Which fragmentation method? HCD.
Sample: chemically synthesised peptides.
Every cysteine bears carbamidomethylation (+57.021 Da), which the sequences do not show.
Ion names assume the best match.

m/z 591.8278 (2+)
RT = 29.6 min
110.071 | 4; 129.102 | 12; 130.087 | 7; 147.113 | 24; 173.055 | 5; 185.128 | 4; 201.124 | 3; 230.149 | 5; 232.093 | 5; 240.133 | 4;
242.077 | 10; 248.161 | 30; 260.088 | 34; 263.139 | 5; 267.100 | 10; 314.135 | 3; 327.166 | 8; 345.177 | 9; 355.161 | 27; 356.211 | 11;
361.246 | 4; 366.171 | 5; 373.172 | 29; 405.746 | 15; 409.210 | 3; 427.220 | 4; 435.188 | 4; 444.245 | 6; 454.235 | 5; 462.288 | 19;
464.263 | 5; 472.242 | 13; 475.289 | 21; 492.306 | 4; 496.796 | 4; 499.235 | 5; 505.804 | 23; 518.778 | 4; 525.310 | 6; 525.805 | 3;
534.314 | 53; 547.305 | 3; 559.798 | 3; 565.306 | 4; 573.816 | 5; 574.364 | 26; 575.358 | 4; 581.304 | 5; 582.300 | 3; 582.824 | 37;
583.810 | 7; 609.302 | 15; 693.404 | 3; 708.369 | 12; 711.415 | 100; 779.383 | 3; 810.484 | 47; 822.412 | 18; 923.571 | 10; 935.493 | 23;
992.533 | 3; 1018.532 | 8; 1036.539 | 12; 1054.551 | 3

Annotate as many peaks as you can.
{"y1 +K": 147.113, "y2 +T": 248.161, "y3 +I": 361.246, "y4 +N": 475.289, "y6 +HV": 711.415, "y6^2": 356.211, "y7 +V": 810.484, "y7^2": 405.746, "y8 +L": 923.571, "y8^2": 462.288, "y9^2 +S": 505.804, "y10^2 +G": 534.314, "b2 +DG": 173.055, "b3 +S": 260.088, "b4 +L": 373.172, "b5 +V": 472.242, "b6 +H": 609.302, "b7 +V": 708.369, "b8 +N": 822.412, "b9 +I": 935.493, "b10 +T": 1036.539, "b10^2": 518.778, "y1-H2O": 129.102, "y1-NH3": 130.087, "y2-H2O": 230.149, "y6-H2O": 693.404, "y9-H2O^2": 496.796, "y10-H2O^2": 525.310, "y10-NH3^2": 525.805, "b3-H2O": 242.077, "b4-H2O": 355.161, "b10-H2O": 1018.532, "a3": 232.093, "a4": 345.177, "a5": 444.245, "a6": 581.304, "precursor-H2O^2": 582.824, "int. SL": 201.124, "int. HVNI": 464.263, "imm. H": 110.071}

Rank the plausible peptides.
DGSLVHVNITK
Estimated confidence: very strong